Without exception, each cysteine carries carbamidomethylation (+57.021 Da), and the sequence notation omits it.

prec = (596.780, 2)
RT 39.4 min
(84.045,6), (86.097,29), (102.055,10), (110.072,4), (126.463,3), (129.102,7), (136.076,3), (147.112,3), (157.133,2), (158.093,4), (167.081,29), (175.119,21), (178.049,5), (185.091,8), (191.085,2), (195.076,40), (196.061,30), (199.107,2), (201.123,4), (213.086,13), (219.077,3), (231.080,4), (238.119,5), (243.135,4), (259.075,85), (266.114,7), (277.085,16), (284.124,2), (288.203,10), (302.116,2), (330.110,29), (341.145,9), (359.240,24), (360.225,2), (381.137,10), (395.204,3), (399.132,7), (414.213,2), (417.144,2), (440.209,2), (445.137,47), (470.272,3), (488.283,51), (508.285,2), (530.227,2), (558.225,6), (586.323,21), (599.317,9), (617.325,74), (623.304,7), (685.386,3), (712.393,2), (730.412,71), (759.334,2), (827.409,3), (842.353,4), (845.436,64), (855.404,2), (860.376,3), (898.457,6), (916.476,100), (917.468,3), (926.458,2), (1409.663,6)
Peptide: EM(ox)ADLEEALR, probability 99%
Backbone bonds with an ion: 8 of 9; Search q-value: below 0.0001; Organism: Sordaria macrospora; Measured neutral mass: 1191.545 Da; Order not fixed by the main ion series: E1-M2
Identified fragments:
(84.045,6) [imm E-H2O], (86.097,29) [imm L/I], (102.055,10) [a1], (110.072,4) [?], (126.463,3) [?], (129.102,7) [?], (136.076,3) [?], (147.112,3) [?], (157.133,2) [?], (158.093,4) [y1-NH3], (167.081,29) [?], (175.119,21) [y1], (178.049,5) [?], (185.091,8) [?], (191.085,2) [?], (195.076,40) [?], (196.061,30) [?], (199.107,2) [?], (201.123,4) [?], (213.086,13) [b2-CH4SO], (219.077,3) [?], (231.080,4) [?], (238.119,5) [?], (243.135,4) [int LE], (259.075,85) [b2-H2O], (266.114,7) [?], (277.085,16) [b2], (284.124,2) [b3-CH4SO], (288.203,10) [y2], (302.116,2) [?], (330.110,29) [b3-H2O], (341.145,9) [?], (359.240,24) [y3], (360.225,2) [?], (381.137,10) [?], (395.204,3) [?], (399.132,7) [?], (414.213,2) [y7-H2O²⁺], (417.144,2) [?], (440.209,2) [?], (445.137,47) [b4-H2O], (470.272,3) [y4-H2O], (488.283,51) [y4], (508.285,2) [?], (530.227,2) [?], (558.225,6) [b5-H2O], (586.323,21) [?], (599.317,9) [y5-H2O], (617.325,74) [y5], (623.304,7) [?], (685.386,3) [?], (712.393,2) [y6-H2O], (730.412,71) [y6], (759.334,2) [?], (827.409,3) [?], (842.353,4) [?], (845.436,64) [y7], (855.404,2) [?], (860.376,3) [?], (898.457,6) [y8-H2O], (916.476,100) [y8], (917.468,3) [?], (926.458,2) [?], (1409.663,6) [?]
Likely co-fragmented peptide: YIHSEETLEVPENVK (3+), giving y1 147.112, y3 360.225, y5 586.323, y6 685.386, b6 759.334, b7 860.376

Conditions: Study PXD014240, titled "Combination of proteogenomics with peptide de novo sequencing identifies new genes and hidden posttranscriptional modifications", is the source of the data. The biological material was derived from Sordaria macrospora. For digestion, trypsin was used.